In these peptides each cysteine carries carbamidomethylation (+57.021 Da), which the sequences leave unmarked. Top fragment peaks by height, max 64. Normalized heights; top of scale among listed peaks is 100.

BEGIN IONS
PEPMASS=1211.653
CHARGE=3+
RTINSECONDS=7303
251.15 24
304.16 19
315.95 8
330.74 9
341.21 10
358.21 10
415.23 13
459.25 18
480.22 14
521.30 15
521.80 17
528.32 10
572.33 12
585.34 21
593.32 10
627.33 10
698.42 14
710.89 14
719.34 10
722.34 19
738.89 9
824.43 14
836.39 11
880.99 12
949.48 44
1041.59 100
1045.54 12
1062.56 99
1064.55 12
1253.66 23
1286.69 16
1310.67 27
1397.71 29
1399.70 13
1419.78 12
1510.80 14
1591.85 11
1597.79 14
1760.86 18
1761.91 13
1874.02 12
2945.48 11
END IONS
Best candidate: HLNDLENIIPFLGIGLLYSLSGPDPSTAILHFR
Est. probability: 90%
PTMs: none; Chemical formula: C169H262N42O47; Calculated mass: 3631.9403 Da; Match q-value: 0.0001; Source protein: Microsomal glutathione S-transferase 1 (MGST1, P10620); Protein positions: 76-108; Organism: Homo sapiens; Measured neutral mass: 3631.937 Da; Peptide ends: one end was not made by the enzyme
Identified fragments:
| m/z | ion |
|---|---|
| 251.15 | b2 |
| 358.21 | internal IPF |
| 415.23 | internal PFLG |
| 459.25 | y3 |
| 480.22 | b4 |
| 521.30 | y9++ |
| 521.80 | y9++ 13C |
| 528.32 | internal PFLGI |
| 572.33 | y4 |
| 585.34 | internal PFLGIG |
| 627.33 | y11++ |
| 722.34 | b6 |
| 738.89 | b13++ |
| 836.39 | b7 |
| 949.48 | b8 |
| 1041.59 | y9 |
| 1045.54 | b9-NH3 |
| 1062.56 | b9 |
| 1253.66 | y11 |
| 1310.67 | y12 |
| 1397.71 | y13 |
| 1419.78 | b12 |
| 1510.80 | y14 |

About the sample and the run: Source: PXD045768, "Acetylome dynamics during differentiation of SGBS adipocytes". Material from Homo sapiens was analysed. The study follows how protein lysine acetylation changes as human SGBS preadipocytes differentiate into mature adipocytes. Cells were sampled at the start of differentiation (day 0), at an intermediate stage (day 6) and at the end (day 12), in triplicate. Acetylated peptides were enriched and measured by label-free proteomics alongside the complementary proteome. The digest was prepared with trypsin. The experiment used Q Exactive HF as its mass spectrometer.